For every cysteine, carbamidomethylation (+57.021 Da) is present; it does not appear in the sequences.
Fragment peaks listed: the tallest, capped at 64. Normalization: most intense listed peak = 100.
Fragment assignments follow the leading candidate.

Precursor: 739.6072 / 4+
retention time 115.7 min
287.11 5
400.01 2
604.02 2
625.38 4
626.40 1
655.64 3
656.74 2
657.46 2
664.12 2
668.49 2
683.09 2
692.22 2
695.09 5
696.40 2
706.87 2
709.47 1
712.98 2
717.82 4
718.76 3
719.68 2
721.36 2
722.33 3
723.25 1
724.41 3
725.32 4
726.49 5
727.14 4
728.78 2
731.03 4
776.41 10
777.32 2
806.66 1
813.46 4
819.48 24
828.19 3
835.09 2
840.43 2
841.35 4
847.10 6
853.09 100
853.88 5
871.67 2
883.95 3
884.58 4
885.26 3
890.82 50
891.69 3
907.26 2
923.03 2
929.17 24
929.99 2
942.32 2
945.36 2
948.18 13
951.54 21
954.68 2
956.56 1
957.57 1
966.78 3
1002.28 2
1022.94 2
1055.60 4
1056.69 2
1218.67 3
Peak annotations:
y5 625.38
y7 841.35
y12(2+) 712.98
y14(2+) 828.19
y15(2+) 871.67
y20(3+) 776.41
y22(3+) 853.09
y23(3+) 890.82
y25(3+) 948.18
b3 287.11
b4 400.01
y6-H2O 722.33
y24(3+) or b17-NH3(2+) 929.17
y5+i 626.40
y6-H2O+i 723.25
Possible sequences:
1) NGDITEDELRASTEDVQKLTDEYVSK (prob. 0.99)
PTMs: none | Chemical formula: C123H199N33O51 | Precursor error: +0.1 ppm | Bonds covered: 9 of 25 | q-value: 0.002 | Protein: Ribosome-recycling factor (frr, P81101) | Location: 145-170 | Organism: Bacillus subtilis

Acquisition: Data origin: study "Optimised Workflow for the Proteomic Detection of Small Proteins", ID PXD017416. The sample was taken from Bacillus subtilis subsp. subtilis str. 168. Recorded for this sample: strain: 168 trp+; material: cells; extract: Lys-C digest; method: LTQ Orbitrap Elite, CID. Frag. method: CID. Fragment masses are of low resolution, good to about 0.5 m/z.